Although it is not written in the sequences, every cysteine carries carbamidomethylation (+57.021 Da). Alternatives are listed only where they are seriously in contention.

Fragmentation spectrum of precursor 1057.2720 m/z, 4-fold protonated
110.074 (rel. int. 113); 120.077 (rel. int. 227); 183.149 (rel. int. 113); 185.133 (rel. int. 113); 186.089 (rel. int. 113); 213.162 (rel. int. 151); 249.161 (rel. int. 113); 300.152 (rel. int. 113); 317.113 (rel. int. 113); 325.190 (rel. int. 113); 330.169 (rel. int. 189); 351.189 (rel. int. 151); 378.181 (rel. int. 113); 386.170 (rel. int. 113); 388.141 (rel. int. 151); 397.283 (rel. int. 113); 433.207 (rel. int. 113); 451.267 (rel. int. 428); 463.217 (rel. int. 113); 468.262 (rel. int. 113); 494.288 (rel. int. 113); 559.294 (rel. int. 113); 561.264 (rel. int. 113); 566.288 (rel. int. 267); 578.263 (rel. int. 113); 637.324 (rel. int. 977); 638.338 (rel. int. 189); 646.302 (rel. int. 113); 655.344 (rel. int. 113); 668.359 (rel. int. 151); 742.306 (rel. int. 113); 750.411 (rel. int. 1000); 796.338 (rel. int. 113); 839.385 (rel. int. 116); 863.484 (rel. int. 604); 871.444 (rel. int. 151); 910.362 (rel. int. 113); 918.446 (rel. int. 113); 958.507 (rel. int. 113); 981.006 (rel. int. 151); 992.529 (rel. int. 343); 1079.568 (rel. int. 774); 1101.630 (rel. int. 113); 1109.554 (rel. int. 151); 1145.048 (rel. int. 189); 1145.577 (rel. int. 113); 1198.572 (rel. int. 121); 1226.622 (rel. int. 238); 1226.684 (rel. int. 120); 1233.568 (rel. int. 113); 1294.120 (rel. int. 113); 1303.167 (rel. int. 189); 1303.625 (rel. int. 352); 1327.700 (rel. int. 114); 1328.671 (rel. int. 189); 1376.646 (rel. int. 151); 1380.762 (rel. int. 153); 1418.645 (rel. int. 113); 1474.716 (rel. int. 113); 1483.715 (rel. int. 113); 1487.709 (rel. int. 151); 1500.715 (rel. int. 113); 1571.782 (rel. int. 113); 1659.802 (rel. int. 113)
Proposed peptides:
1. ALSQLAEVEDRIEQLHQEQASNDFFTFSELLADYIR | highly likely
Modified residues: none
Monoisotopic mass: 4225.0604 Da
Bonds covered: 12 of 35
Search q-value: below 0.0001
Fragment assignments: y3+ (451.267), y4+ (566.288), y5+ (637.324), y6+ (750.411), y7+ (863.484), y8+ (992.529), y9+ (1079.568), y10+ (1226.622), y11+ (1327.700), b17++ (981.006), b19++ (1109.554), b24++ (1376.646), b26++ (1500.715), y11-H2O++ (655.344), b23-H2O++ (1294.120), internal AEV (300.152), internal ASND (388.141), internal LADY (463.217), Imm-H (110.074), Imm-F (120.077)

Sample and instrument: This sample is of Cyprinus carpio origin. Sample details: material: skin mucus; treatment: non-exposed control; group: non-exposed control. Cleaved with trypsin. The peptides were measured on TripleTOF 5600.